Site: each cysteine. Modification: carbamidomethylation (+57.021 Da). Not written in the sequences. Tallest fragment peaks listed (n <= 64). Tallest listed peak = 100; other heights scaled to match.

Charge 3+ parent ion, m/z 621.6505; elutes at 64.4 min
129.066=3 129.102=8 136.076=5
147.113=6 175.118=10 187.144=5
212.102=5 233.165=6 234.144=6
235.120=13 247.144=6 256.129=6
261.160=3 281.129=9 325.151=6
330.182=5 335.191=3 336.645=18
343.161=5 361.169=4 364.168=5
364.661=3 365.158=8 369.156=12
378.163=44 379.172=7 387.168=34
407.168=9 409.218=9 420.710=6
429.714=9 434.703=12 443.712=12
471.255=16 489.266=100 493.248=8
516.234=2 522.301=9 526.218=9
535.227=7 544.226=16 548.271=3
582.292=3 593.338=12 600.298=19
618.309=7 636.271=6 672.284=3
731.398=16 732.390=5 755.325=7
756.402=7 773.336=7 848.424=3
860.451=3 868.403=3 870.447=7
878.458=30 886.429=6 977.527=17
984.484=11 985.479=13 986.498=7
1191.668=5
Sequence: HPGDHQTIVFLEPGTSK, 0.99
Chemical formula: C83H127N23O26; Theoretical neutral mass: 1861.9323 Da; Precursor mass error: -1.4 ppm; Share of listed intensity explained: 74%; Source protein: CD109 (MEDL_2887, A0A8S3PUP2); Residues: 843-859; Protein's organism: Mytilus edulis; Precursor neutral mass: 1861.930 Da
Matched peaks: {"147.113": "y_1", "234.144": "y_2", "335.191": "y_3", "489.266": "y_5", "618.309": "y_6", "731.398": "y_7", "878.458": "y_8", "977.527": "y_9", "1191.668": "y_11", "235.120": "b_2", "407.168": "b_4", "544.226": "b_5", "672.284": "b_6", "336.645": "b_6 2+", "773.336": "b_7", "387.168": "b_7 2+", "886.429": "b_8", "443.712": "b_8 2+", "985.479": "b_9", "493.248": "b_9 2+", "129.102": "y_1-H2O", "471.255": "y_5-H2O", "600.298": "y_6-H2O", "860.451": "y_8-H2O", "526.218": "b_5-H2O", "755.325": "b_7-H2O", "378.163": "b_7-H2O 2+", "868.403": "b_8-H2O", "434.703": "b_8-H2O 2+", "379.172": "a_4", "516.234": "a_5", "233.165": "internal FL-CO", "247.144": "internal VF", "256.129": "internal PGT", "261.160": "internal FL", "343.161": "internal PGTS", "535.227": "internal PGDHQ", "636.271": "internal PGDHQT"}

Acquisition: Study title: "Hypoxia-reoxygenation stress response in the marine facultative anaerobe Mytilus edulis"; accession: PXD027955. Biological source: Mytilus edulis. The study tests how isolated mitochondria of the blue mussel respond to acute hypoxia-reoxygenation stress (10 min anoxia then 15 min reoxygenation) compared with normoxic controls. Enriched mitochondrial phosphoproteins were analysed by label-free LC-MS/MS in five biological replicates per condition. Recorded for this sample: material: digestive gland mitochondria; extract: phosphoprotein enrichment; treatment: hypoxia-reoxygenation (10 min anoxia, 15 min reoxygenation). The proteins had been digested by trypsin. The spectra were recorded on Q Exactive.